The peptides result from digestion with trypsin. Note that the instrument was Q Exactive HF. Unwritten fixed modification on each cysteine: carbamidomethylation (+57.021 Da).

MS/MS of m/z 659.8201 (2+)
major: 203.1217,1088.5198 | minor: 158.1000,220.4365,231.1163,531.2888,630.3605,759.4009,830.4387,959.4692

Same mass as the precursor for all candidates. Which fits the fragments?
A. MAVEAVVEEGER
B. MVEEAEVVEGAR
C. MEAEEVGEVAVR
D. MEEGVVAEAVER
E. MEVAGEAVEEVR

B
How many b and y ions does each candidate match? 0 for A, 7 for B, 1 for C, 0 for D and 1 for E.

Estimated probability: 0.99
Labelled peaks:
a2 203.1217
b2 231.1163
y5 531.2888
y6 630.3605
y7 759.4009
y8 830.4387
y9 959.4692
y10 1088.5198